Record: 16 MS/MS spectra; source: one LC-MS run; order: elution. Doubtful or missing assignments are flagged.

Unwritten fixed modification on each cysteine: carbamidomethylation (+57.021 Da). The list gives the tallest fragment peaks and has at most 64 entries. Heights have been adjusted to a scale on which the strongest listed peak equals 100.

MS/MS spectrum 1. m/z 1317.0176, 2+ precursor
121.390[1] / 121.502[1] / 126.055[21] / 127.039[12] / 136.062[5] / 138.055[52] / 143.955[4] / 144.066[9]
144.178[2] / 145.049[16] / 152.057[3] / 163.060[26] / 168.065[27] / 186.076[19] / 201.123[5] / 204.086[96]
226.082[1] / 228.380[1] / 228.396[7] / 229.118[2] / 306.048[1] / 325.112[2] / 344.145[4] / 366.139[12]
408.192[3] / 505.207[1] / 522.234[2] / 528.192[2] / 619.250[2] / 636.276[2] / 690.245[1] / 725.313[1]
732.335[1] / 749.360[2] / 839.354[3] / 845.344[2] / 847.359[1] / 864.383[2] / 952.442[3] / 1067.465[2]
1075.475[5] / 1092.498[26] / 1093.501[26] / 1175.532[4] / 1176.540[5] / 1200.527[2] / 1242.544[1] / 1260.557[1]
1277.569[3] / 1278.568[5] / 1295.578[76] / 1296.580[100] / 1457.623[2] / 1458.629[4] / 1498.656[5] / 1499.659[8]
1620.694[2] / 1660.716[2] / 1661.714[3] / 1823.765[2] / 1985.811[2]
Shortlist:
#1 DIDINNCTK + an N-glycan of composition HexNAc2Hex7 (+1540.529 Da) (site open), 90%
Explained peaks:
Y1 isotope 1296.580
HexNAc oxonium 204.086
Y1 1295.578
HexNAc fragment oxonium 138.055
HexNAc-2H2O oxonium 168.065
Y0 isotope 1093.501
Y0 1092.498
HexNAc-H2O oxonium 186.076
HexHexNAc oxonium 366.139
HexNAc fragment oxonium 144.066
Y2 isotope 1499.659
Y2 1498.656
a2 201.123
b3 344.145
Y3 isotope 1661.714
y3 408.192
Hex2HexNAc oxonium 528.192
b7 845.344
y5 636.276
Y3 1660.716
y5-NH3 619.250
b2 229.118
y6 749.360
y4 522.234
y7 864.383
y4-NH3 505.207
y7-NH3 847.359
y6-NH3 732.335

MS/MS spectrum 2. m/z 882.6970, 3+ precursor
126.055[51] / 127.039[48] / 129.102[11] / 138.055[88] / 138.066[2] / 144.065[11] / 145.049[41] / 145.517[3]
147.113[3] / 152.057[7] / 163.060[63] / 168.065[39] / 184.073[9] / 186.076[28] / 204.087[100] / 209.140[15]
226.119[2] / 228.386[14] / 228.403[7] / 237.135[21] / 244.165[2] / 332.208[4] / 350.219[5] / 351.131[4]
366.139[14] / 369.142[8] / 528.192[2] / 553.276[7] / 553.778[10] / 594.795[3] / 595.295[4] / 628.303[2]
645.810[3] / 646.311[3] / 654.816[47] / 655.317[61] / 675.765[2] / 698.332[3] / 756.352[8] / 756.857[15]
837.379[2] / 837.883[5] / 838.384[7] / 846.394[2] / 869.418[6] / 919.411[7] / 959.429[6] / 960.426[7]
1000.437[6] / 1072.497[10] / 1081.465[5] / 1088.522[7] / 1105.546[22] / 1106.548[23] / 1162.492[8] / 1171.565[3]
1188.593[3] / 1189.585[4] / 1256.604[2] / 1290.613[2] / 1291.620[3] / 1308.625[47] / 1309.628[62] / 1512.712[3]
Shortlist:
#1 HVICTSFN[Glycan:HexNAc2Hex7]K, 90%
Stretches of unproven order: H1-V2, C4-S6, F7-N8
Explained peaks:
HexNAc oxonium 204.087
HexNAc fragment oxonium 138.055
Y1 isotope 1309.628
Y1++ isotope 655.317
Y1 1308.625
Y1++ 654.816
HexNAc-2H2O oxonium 168.065
HexNAc-H2O oxonium 186.076
Y0 isotope 1106.548
Y0 1105.546
b2 237.135
a2 209.140
Y2++ isotope 756.857
HexHexNAc oxonium 366.139
y1-H2O 129.102
HexNAc fragment oxonium 144.065
Y2++ 756.352
Y3++ 2nd isotope 838.384
Y0++ 553.276
y7 869.418
b3 350.219
Y3++ isotope 837.883
b3-H2O 332.208
b6 698.332
y1 147.113
Y3++ 837.379
Hex2HexNAc oxonium 528.192

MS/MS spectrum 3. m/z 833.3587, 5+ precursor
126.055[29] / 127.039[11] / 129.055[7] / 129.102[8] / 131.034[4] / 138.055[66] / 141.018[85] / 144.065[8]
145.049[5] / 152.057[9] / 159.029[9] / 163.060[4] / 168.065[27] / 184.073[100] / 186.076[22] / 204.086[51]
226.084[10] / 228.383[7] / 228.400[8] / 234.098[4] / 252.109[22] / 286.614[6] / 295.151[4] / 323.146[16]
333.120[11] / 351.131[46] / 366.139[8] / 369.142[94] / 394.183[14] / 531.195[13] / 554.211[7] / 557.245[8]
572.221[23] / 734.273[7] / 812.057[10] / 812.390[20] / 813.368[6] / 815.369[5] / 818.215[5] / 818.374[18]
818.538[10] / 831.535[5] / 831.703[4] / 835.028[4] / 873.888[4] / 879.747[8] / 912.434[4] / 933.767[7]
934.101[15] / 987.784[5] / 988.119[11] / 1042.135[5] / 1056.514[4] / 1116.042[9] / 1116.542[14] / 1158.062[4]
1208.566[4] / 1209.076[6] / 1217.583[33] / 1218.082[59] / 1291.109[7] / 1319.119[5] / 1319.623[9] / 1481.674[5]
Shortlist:
#1 GGHAAYGQAVNYHMVN[Glycan:HexNAc4Hex6Fuc1]KSQAK at M+1, 90%
Stretches of unproven order: G1-H3, G7-A9, N11-K21
Explained peaks:
HexNAc fragment oxonium 138.055
Y1++ isotope 1218.082
HexNAc oxonium 204.086
Y1++ 1217.583
HexNAc-2H2O oxonium 168.065
b3 252.109
HexNAc-H2O oxonium 186.076
Y1+++ isotope 812.390
b4 323.146
Y3+++ isotope 934.101
b5 394.183
Y0++ isotope 1116.542
Y4+++ isotope 988.119
Y1+++ 812.057
Y2++ isotope 1319.623
Y0++ 1116.042
y1-H2O 129.102
b6 557.245
Y2+++ 879.747
HexNAc fragment oxonium 144.065
HexHexNAc oxonium 366.139
Y3+++ 933.767
b9 813.368
Y4+++ 987.784
Y2++ 1319.119
b10 912.434
a4 295.151
b3-H2O 234.098

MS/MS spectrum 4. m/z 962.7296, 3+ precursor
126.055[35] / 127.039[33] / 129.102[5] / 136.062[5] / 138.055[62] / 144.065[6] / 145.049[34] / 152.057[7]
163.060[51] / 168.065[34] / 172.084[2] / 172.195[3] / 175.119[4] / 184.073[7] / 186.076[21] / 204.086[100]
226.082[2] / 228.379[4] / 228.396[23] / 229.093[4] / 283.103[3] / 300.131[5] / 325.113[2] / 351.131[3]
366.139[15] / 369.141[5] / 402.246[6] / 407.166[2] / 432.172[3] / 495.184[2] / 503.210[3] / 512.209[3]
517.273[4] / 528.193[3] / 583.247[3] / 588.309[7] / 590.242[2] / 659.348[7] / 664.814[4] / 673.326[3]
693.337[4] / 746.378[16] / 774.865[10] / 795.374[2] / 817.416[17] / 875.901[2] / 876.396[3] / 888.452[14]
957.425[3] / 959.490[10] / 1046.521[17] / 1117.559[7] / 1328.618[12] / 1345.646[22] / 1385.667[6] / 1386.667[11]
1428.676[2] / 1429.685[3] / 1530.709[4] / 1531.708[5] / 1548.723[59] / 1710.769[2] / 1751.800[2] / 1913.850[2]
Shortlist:
#1 NN[Glycan:HexNAc2Hex7]ASAAASAADNLR, 90%
Stretches of unproven order: N12-L13
Explained peaks:
HexNAc oxonium 204.086
HexNAc fragment oxonium 138.055
Y1 1548.723
HexNAc-2H2O oxonium 168.065
Y0 1345.646
HexNAc-H2O oxonium 186.076
y11 1046.521
y8 817.416
y7 746.378
HexHexNAc oxonium 366.139
y9 888.452
Y1++ 774.865
y10 959.490
y6 659.348
y5 588.309
y12 1117.559
y3 402.246
HexNAc fragment oxonium 144.065
b3 300.131
b2 229.093
y4 517.273
y1 175.119
Y3++ 957.425
b6-NH3 512.209
Hex2HexNAc oxonium 528.193
Y0++ 673.326
b3-NH3 283.103
b7-NH3 583.247
Y3 1913.850
Y2 1751.800

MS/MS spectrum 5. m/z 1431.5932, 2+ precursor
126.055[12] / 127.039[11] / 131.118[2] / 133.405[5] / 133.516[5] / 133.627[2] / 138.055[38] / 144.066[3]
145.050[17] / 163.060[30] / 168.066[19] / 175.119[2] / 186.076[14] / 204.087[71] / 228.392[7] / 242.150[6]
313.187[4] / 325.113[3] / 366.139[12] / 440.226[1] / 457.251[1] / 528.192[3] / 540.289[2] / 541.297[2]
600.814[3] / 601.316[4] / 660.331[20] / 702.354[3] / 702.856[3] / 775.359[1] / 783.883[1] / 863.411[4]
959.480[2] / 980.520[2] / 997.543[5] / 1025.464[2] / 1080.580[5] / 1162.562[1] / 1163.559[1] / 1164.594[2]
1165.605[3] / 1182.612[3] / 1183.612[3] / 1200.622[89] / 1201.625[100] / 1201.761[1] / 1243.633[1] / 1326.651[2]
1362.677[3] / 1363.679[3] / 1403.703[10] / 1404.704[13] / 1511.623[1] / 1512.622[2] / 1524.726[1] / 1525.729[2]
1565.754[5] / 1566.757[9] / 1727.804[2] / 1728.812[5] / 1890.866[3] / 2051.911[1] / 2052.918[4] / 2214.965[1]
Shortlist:
#1 LQALDPAN[Glycan:HexNAc2Hex9]R, 90%
Stretches of unproven order: L1-Q2, L4-D5, P6-N8
Explained peaks:
Y1 isotope 1201.625
Y1 1200.622
HexNAc oxonium 204.087
HexNAc fragment oxonium 138.055
HexNAc-2H2O oxonium 168.066
HexNAc-H2O oxonium 186.076
Y2 isotope 1404.704
HexHexNAc oxonium 366.139
Y2 1403.703
Y3 isotope 1566.757
b2 242.150
Y0 997.543
Y4 isotope 1728.812
Y3 1565.754
b3 313.187
Y1++ isotope 601.316
Y1++ 600.814
Y2++ isotope 702.856
HexNAc fragment oxonium 144.066
Hex2HexNAc oxonium 528.192
Y2++ 702.354
b5 541.297
Y4 1727.804
y1 175.119
y4 457.251
y4-NH3 440.226

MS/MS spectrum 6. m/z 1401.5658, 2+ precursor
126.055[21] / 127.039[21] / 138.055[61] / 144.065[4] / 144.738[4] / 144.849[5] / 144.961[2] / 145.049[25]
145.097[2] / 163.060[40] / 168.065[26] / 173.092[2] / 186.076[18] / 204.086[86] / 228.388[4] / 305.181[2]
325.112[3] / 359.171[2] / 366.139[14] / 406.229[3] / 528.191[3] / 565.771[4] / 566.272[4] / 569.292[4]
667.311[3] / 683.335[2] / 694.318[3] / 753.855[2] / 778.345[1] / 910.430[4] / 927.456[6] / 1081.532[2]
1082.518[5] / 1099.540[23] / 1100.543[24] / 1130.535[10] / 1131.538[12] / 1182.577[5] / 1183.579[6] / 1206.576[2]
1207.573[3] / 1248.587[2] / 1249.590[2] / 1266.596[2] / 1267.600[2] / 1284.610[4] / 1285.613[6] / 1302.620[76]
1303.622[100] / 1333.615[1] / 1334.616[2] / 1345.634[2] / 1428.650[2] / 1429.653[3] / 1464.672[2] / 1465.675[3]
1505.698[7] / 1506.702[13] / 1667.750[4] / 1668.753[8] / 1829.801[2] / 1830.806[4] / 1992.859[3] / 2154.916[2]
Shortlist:
#1 ATPFN[Glycan:HexNAc2Hex8]YTTGK, 90%
Stretches of unproven order: A1-T2, P3-F4, T8-K10
Explained peaks:
Y1 isotope 1303.622
HexNAc oxonium 204.086
Y1 1302.620
HexNAc fragment oxonium 138.055
HexNAc-2H2O oxonium 168.065
Y0 isotope 1100.543
Y0 1099.540
HexNAc-H2O oxonium 186.076
HexHexNAc oxonium 366.139
Y2 isotope 1506.702
Y3 isotope 1668.753
Y2 1505.698
y8 927.456
HexNAc fragment oxonium 144.065
Y3 1667.750
y5 569.292
y8-NH3 910.430
y4 406.229
Hex2HexNAc oxonium 528.191
b6 694.318
internal PFN 359.171
Y4 1829.801
y6 683.335
b2 173.092
y3 305.181
a2 145.097
b7-NH3 778.345

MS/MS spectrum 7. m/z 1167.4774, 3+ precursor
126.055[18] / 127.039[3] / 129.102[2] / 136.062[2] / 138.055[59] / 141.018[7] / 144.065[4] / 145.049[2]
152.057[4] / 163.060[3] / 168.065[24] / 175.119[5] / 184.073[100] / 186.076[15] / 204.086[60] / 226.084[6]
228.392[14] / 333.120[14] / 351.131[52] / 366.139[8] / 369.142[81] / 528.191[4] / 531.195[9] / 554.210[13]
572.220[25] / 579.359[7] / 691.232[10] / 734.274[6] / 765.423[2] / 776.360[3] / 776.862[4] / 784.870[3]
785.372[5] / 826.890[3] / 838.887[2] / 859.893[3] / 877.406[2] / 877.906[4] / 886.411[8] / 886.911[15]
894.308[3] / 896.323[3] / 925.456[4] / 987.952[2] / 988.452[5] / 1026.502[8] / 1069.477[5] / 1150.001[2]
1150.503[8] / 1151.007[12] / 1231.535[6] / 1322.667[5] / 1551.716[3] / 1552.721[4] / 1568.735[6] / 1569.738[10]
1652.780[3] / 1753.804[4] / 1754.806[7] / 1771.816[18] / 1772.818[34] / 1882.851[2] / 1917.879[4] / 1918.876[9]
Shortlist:
#1 EGEN[Glycan:HexNAc4Hex6Fuc1]ITCADYIKR at M+1, 90%
Stretches of unproven order: E1-I5, A8-D9, Y10-K12
Explained peaks:
HexNAc oxonium 204.086
HexNAc fragment oxonium 138.055
Y1 isotope 1772.818
HexNAc-2H2O oxonium 168.065
Y1 1771.816
HexNAc-H2O oxonium 186.076
Y1++ isotope 886.911
internal TCA 333.120
Y4++ 2nd isotope 1151.007
Y0 isotope 1569.738
Y1+Fuc isotope 1918.876
y8 1026.502
HexHexNAc oxonium 366.139
Y1++ 886.411
Y4++ isotope 1150.503
y4 579.359
Y0 1568.735
Y2++ isotope 988.452
y1 175.119
Y0++ isotope 785.372
Y1+Fuc 1917.879
HexNAc fragment oxonium 144.065
Hex2HexNAc oxonium 528.191
y7 925.456
Y0++ 784.870
Y2++ 987.952
y6 765.423
Y4++ 1150.001

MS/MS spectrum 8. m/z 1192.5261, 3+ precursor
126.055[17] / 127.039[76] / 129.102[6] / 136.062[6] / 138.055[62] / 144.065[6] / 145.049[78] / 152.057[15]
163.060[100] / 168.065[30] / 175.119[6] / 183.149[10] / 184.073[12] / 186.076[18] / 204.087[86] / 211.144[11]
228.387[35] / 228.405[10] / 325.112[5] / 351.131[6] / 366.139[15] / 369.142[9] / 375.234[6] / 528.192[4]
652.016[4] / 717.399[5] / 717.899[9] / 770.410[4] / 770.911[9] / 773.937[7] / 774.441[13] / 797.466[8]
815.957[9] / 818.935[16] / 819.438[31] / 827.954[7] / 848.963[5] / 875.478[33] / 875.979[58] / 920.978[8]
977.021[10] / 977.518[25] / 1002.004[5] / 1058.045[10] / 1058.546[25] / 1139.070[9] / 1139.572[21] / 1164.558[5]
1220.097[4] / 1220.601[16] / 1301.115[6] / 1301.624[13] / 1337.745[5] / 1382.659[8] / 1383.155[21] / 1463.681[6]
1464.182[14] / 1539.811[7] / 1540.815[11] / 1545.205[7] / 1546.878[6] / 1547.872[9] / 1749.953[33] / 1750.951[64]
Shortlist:
#1 IPPQTN[Glycan:HexNAc2Hex10]VSHVVTVR at M+2, 90%
Stretches of unproven order: P3-V7, S8-V11, T12-V13
Explained peaks:
HexNAc oxonium 204.087
Y1 isotope 1750.951
HexNAc fragment oxonium 138.055
Y1++ isotope 875.979
Y1++ 875.478
Y1 1749.953
b8-H2O 819.438
HexNAc-2H2O oxonium 168.065
Y2++ isotope 977.518
Y3++ isotope 1058.546
Y4++ isotope 1139.572
HexNAc-H2O oxonium 186.076
Y5++ isotope 1220.601
HexHexNAc oxonium 366.139
Y0++ isotope 774.441
b2 211.144
Y2++ 977.021
a2 183.149
Y3++ 1058.045
y13++ isotope 717.899
Y4++ 1139.070
Y0 isotope 1547.872
y7 797.466
Y0++ 773.937
y1 175.119
y3 375.234
HexNAc fragment oxonium 144.065
Y0 1546.878
y13++ 717.399
Y5++ 1220.097
Hex2HexNAc oxonium 528.192

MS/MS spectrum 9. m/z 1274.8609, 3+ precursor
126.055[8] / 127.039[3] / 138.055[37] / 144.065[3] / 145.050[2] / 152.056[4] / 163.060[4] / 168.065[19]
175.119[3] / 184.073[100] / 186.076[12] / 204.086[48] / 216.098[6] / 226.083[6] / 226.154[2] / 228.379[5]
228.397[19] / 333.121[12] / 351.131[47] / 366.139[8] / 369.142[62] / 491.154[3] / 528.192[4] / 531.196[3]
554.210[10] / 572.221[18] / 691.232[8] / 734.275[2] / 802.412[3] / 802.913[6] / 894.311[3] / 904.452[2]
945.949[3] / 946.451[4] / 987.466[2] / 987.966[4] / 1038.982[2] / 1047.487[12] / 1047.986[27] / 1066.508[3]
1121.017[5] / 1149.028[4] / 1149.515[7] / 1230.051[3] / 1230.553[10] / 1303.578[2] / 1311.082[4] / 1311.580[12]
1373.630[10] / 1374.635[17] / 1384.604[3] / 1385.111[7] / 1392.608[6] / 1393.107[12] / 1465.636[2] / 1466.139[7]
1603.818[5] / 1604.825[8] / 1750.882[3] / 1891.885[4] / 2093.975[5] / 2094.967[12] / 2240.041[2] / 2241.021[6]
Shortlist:
#1 SQCDPKDDVLTN[Glycan:HexNAc4Hex6Fuc1]ETLR at M+1, 90%
Stretches of unproven order: S1-Q2, C3-D4, P5-L15
Explained peaks:
HexNAc oxonium 204.086
HexNAc fragment oxonium 138.055
Y1++ isotope 1047.986
HexNAc-2H2O oxonium 168.065
Y1 isotope 2094.967
Y4++ isotope 1311.580
HexNAc-H2O oxonium 186.076
Y1++ 1047.487
Y3++ isotope 1230.553
HexHexNAc oxonium 366.139
b2 216.098
Y1 2093.975
Y2++ 1149.028
Hex2HexNAc oxonium 528.192
Y4++ 1311.082
Y0++ isotope 946.451
b4 491.154
y1 175.119
Y3++ 1230.051
HexNAc fragment oxonium 144.065
Y0++ 945.949
Y1+Fuc 2240.041

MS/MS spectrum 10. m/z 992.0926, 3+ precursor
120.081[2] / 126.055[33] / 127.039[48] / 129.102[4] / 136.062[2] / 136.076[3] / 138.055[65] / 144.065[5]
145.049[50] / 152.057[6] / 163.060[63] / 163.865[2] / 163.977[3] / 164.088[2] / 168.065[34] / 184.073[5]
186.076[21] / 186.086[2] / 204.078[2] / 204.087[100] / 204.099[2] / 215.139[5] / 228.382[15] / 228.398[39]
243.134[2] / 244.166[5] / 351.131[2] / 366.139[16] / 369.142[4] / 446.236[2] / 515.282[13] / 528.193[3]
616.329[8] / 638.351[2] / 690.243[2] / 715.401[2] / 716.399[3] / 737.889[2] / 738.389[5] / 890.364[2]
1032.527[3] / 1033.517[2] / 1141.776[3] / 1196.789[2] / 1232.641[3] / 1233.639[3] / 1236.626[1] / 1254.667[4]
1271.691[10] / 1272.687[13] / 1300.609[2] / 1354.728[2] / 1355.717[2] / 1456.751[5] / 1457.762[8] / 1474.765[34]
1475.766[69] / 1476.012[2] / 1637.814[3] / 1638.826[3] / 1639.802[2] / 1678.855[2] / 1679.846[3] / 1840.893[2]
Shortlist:
#1 EISLN[Glycan:HexNAc2Hex8]VTPSSPK, 90%
Stretches of unproven order: E1-I2, S3-N5, P8-S10, P11-K12
Explained peaks:
HexNAc oxonium 204.087
HexNAc fragment oxonium 138.055
Y1 1474.765
HexNAc-2H2O oxonium 168.065
HexNAc-H2O oxonium 186.076
HexHexNAc oxonium 366.139
y5 515.282
Y0 isotope 1272.687
Y0 1271.691
y6 616.329
HexNAc fragment oxonium 144.065
a2 215.139
y2 244.166
y1-H2O 129.102
Hex2HexNAc oxonium 528.193
y7 715.401
b6-H2O 638.351
b2 243.134
Y1++ 737.889

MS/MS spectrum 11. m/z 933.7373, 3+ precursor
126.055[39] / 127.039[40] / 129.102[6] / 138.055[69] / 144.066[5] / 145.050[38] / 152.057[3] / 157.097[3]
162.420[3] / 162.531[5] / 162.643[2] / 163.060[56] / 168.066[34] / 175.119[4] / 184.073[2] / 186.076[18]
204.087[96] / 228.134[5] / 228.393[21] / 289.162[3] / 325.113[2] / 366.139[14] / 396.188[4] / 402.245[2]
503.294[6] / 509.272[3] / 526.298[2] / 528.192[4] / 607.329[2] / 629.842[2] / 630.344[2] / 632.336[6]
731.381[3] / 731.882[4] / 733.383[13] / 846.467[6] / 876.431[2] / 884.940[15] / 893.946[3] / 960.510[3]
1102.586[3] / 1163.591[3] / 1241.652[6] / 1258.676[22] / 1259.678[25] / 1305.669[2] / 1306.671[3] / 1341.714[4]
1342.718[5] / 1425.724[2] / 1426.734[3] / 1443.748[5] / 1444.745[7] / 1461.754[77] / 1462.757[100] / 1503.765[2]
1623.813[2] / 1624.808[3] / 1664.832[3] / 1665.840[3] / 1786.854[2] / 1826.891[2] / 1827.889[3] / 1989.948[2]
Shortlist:
#1 GVAAN[Glycan:HexNAc2Hex7]LTETLNR, 90%
Stretches of unproven order: G1-V2
Explained peaks:
Y1 isotope 1462.757
HexNAc oxonium 204.087
Y1 1461.754
HexNAc fragment oxonium 138.055
HexNAc-2H2O oxonium 168.066
Y0 isotope 1259.678
Y0 1258.676
HexNAc-H2O oxonium 186.076
HexHexNAc oxonium 366.139
y6 733.383
y5 632.336
y4 503.294
a2 129.102
y7 846.467
b3 228.134
HexNAc fragment oxonium 144.066
Y1++ isotope 731.882
Hex2HexNAc oxonium 528.192
y1 175.119
b5-NH3 396.188
Y2 isotope 1665.840
Y3 isotope 1827.889
y2 289.162
b2 157.097
Y1++ 731.381
b6-NH3 509.272
y8 960.510
y10 1102.586
Y2 1664.832
Y0++ isotope 630.344
Y0++ 629.842
b6 526.298
Y3 1826.891
y3 402.245

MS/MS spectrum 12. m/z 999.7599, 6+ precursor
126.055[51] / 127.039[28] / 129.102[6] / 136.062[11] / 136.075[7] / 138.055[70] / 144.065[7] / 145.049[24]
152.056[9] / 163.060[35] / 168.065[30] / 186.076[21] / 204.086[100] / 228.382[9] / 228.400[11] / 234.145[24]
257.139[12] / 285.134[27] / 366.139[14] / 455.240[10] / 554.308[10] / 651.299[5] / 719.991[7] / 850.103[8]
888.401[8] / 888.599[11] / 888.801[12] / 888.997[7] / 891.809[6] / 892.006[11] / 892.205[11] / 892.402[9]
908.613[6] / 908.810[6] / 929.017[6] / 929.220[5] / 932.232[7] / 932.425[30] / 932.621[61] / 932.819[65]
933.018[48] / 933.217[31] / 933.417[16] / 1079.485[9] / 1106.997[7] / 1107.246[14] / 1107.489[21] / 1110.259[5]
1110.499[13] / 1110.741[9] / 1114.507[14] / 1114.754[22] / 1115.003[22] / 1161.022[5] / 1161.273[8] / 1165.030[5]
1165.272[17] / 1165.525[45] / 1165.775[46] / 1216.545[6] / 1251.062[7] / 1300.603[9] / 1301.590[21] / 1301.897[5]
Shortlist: none found

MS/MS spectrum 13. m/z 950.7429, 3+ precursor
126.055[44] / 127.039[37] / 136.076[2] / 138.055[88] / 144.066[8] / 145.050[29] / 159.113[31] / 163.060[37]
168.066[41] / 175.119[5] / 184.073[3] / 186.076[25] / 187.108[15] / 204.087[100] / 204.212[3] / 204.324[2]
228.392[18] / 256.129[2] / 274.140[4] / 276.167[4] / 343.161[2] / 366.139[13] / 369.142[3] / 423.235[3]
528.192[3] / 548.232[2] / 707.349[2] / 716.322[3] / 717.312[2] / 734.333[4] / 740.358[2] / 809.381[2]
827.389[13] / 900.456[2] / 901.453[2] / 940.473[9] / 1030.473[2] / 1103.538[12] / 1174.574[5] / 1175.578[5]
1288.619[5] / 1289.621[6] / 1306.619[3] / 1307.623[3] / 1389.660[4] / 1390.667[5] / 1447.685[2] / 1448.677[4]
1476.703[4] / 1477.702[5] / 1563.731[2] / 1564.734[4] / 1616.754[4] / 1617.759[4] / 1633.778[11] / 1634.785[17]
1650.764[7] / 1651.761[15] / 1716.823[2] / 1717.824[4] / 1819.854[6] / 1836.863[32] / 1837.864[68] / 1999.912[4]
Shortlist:
#1 SVSSSTNAYISN[Glycan:HexNAc2Hex5]FTR, 90%
Stretches of unproven order: S1-V2, S4-A8, Y9-N12
Explained peaks:
HexNAc oxonium 204.087
HexNAc fragment oxonium 138.055
Y1 isotope 1837.864
HexNAc-2H2O oxonium 168.066
Y1 1836.863
a2 159.113
HexNAc-H2O oxonium 186.076
Y0 isotope 1634.785
b2 187.108
HexHexNAc oxonium 366.139
Y0 1633.778
HexNAc fragment oxonium 144.066
y1 175.119
y2 276.167
y13 isotope 1448.677
b8 734.333
b3 274.140
b8-H2O 716.322
y3 423.235
Hex2HexNAc oxonium 528.192
y13 1447.685
b8-NH3 717.312
b4-H2O 343.161
Imm-Y 136.076
b3-H2O 256.129
y7 isotope 901.453
y7 900.456

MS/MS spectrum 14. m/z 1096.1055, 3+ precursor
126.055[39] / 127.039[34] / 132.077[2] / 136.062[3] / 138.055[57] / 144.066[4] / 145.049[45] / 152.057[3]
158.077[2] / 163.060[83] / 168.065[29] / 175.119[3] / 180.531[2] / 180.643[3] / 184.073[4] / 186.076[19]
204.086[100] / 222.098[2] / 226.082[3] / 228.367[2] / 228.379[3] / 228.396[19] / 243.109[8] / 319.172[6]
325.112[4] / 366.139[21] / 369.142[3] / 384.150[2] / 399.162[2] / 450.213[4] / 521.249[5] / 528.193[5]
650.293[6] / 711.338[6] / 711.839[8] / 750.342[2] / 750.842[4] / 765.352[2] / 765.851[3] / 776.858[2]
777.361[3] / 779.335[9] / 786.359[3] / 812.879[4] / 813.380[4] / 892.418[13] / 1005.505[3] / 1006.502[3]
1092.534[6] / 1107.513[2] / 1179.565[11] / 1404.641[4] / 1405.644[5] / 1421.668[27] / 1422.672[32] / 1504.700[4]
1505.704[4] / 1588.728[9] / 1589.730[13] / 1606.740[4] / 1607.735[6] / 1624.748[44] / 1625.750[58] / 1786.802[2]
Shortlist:
#1 N[Glycan:HexNAc2Hex9]QSSILEEAMGSR, 90%
Stretches of unproven order: N1-Q2, G11-S12
Explained peaks:
HexNAc oxonium 204.086
Y1 isotope 1625.750
HexNAc fragment oxonium 138.055
Y1 1624.748
Y0 isotope 1422.672
HexNAc-2H2O oxonium 168.065
Y0 1421.668
HexHexNAc oxonium 366.139
HexNAc-H2O oxonium 186.076
y8 892.418
y11 1179.565
y7 779.335
Y0++ isotope 711.839
b2 243.109
y6 650.293
Y0++ 711.338
y3 319.172
y10 1092.534
y5 521.249
Hex2HexNAc oxonium 528.193
Y1++ isotope 813.380
HexNAc fragment oxonium 144.066
y4 450.213
Y1++ 812.879
y9 isotope 1006.502
y9 1005.505
y1 175.119
b2-NH3 226.082
b4-H2O 399.162

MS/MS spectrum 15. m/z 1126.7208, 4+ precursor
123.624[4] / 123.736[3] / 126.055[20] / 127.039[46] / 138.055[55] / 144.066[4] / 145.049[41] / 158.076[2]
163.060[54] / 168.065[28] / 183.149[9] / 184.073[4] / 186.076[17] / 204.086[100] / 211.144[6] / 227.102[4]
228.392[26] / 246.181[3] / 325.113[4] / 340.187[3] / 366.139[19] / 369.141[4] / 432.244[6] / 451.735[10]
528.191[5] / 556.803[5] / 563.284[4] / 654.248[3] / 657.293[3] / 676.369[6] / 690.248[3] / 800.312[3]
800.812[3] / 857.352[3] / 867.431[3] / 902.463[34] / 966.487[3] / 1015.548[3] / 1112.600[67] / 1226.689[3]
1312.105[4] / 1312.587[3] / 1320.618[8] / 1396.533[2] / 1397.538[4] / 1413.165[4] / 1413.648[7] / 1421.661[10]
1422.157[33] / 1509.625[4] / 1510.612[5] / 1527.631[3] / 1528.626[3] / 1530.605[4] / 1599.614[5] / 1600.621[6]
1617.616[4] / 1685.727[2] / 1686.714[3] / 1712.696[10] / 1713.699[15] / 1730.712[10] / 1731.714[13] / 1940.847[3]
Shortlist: unknown

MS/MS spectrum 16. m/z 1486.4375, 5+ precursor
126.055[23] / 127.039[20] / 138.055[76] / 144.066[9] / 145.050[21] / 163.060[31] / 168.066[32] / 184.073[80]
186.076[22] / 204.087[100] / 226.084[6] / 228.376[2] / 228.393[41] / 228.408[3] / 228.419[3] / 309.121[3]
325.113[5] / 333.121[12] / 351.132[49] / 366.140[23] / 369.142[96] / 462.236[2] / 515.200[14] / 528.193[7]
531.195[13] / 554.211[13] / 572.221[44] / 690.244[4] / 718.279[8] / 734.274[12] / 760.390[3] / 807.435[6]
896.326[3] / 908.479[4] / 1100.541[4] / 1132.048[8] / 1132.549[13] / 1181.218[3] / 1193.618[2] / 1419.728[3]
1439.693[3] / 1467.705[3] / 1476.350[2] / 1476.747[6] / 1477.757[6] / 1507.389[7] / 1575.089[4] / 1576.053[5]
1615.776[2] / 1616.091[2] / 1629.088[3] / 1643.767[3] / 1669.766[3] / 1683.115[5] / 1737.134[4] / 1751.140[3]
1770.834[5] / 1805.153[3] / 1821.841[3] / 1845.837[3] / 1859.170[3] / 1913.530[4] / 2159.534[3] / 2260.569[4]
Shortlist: no peptide assigned

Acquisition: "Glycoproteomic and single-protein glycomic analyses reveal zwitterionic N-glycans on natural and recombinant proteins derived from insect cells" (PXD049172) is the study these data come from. The study's record names Spodoptera frugiperda and Trichoplusia ni. Recorded for this sample: strain: Sf9; material: whole cell lysate; medium: IPL-41 medium without additives; time: 4 days; extract: tryptic glycopeptides, IP-HILIC enriched; fraction: IP-HILIC fraction 37. The peptides come from proteins digested with trypsin. Source instrument: Orbitrap Exploris 480.